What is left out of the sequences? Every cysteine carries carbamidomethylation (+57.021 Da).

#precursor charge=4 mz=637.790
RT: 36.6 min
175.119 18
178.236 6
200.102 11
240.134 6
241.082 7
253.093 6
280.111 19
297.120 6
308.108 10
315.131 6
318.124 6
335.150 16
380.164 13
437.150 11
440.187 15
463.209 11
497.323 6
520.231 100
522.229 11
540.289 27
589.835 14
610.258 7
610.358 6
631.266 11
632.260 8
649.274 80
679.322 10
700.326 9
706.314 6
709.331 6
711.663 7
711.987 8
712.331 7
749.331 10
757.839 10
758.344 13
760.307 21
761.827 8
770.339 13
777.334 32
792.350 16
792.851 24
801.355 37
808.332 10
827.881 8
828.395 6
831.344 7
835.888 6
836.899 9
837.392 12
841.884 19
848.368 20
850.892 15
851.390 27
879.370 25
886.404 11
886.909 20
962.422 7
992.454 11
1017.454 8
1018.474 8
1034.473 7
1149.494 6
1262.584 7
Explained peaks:
520.231 y4
649.274 y5
801.355 b14^2+
777.334 y6
851.390 b15^2+ iso1
879.370 b7
792.851 b14-H2O^2+ iso1
760.307 y6-NH3
848.368 y7
886.909 b16^2+ iso1
841.884 b15-H2O^2+
280.111 a2
175.119 y1
792.350 b14-H2O^2+
335.150 y2
850.892 b15^2+
440.187 b7^2+
758.344 b13^2+ iso1
770.339 y14-NH3^2+
380.164 y6-H2O^2+
992.454 b8
631.266 y5-H2O
886.404 b16^2+
437.150 b3
200.102 int(QA)
463.209 y3
308.108 b2
757.839 b13^2+
749.331 b13-NH3^2+
808.332 b6
700.326 b12^2+
1262.584 b11
831.344 y7-NH3
1034.473 y9
297.120 int(NEA-H2O)
253.093 int(HD)
318.124 y2-NH3
315.131 int(NEA)
1149.494 y10
Proposed peptides:
1) CFEKNEAIQAAHDSVAQEGQCR (near certain, 99%)
Mods: only the fixed ones
Calculated monoisotopic mass: 2547.1231 Da
Share of listed intensity explained: 77%
Backbone bonds with an ion: 16 of 21
Source protein: Ubiquitin carboxyl-terminal hydrolase isozyme L1 (Uchl1, Q9R0P9)
Protein's organism: Mus musculus
Stretches of unproven order: C1-F2, K4-E6, Q9-A11

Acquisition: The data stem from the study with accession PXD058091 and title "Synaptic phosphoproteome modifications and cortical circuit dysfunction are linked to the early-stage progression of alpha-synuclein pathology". The biological source of the sample is Mus musculus. Recorded for this sample: strain: C57; material: sensorimotor cortex homogenate; treatment: monomeric alpha-synuclein (control); time: 3 months post-injection; extract: phosphopeptide enrichment (PolyMAC). The protease used was trypsin. Tandem mass spectra were obtained on Orbitrap Fusion Lumos by means of HCD fragmentation.